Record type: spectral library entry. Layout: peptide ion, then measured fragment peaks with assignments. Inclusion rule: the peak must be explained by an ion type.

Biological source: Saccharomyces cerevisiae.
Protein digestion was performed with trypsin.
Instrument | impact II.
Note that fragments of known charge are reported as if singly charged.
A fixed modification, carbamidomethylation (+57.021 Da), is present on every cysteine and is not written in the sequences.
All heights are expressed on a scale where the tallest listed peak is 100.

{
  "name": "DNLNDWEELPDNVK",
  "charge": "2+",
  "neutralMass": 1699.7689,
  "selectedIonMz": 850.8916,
  "mz": [1129.556,943.470,925.467,870.327,814.438,685.389,572.304,555.280,555.205,529.238,475.252,440.218,440.184,426.199,343.193,343.160,327.130,325.155,315.165,259.091,230.075],
  "y": [8,12,9,7,12,18,100,8,9,6,9,5,5,10,4,38,25,6,6,5,45],
  "ann": ["y9","y8","y8-H2O","b7-NH3","y7","y6","y5","y5-NH3","b5-NH3","internal LNDW","y4","internal LPDN","b4-NH3","internal PDNV","y3-NH3","b3","internal PDN","b3-H2O","a3","internal EE","b2"]
}
Confidence: 0.99